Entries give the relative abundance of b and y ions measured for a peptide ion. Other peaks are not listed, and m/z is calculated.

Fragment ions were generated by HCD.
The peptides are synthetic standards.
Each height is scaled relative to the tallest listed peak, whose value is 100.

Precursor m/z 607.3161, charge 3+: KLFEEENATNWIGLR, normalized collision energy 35
175.12 30 y1
242.19 7 b2
288.20 7 y2
345.22 100 y3
389.25 8 b3
458.31 83 y4
481.23 7 b8²⁺
518.30 7 b4
531.76 3 b9²⁺
644.39 61 y5
647.34 12 b5
758.43 67 y6
776.38 19 b6
859.48 27 y7
890.43 23 b7
930.52 5 y8
961.46 17 b8
1062.51 4 b9
1176.55 8 b10

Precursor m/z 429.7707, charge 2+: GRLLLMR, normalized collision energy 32
175.12 91 y1
214.13 21 b2
306.16 18 y2
327.21 6 b3
401.26 6 y6²⁺
419.24 48 y3
440.30 30 b4
532.33 67 y4
553.38 64 b5
645.41 100 y5
684.42 36 b6

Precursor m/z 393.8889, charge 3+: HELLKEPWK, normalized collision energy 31
147.11 33 y1
215.63 18 y3²⁺
267.11 90 b2
333.19 48 y2
344.19 1 y5²⁺
375.71 41 b6²⁺
380.19 100 b3
424.24 11 b7²⁺
430.24 79 y3
493.28 58 b4
517.28 2 b8²⁺
559.29 15 y4
621.37 10 b5
687.38 10 y5
750.41 4 b6